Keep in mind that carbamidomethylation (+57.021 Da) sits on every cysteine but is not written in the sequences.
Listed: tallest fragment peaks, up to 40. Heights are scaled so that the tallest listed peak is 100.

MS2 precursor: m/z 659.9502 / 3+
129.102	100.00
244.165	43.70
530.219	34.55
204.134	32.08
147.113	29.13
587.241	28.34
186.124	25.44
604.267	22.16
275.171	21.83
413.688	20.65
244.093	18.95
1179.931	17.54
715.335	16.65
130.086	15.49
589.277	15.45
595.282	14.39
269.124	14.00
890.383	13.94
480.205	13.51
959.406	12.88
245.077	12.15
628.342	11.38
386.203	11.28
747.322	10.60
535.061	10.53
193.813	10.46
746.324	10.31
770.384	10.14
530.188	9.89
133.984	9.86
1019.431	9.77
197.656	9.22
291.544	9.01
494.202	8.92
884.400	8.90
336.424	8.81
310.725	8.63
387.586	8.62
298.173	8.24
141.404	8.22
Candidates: {"EREDGKEDEGGNEEEAGK": "90%"}
Chemical formula: C76H120N24O38
Monoisotopic mass: 1976.8195 Da
Bond coverage: 8 of 17
Species: Homo sapiens
Order not fixed by the main ion series: E1-D4, E7-D8, G10-E15
Labelled peaks: y1+ 147.113, y2+ 204.134, y3+ 275.171, y9+ 890.383, y10+ 1019.431, b4+ 530.219, b5+ 587.241, b6+ 715.335, b8+ 959.406, b8++ 480.205, y1-H2O+ 129.102, y1-NH3+ 130.086, y2-H2O+ 186.124, y4-H2O+ 386.203, b2-NH3+ 269.124, b7-H2O++ 413.688, int EGG 244.093

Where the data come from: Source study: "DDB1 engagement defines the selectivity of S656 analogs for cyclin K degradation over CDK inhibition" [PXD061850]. organism=Homo sapiens. Digestion was done with trypsin. Acquisition details: instrument Q Exactive HF, fragmentation HCD.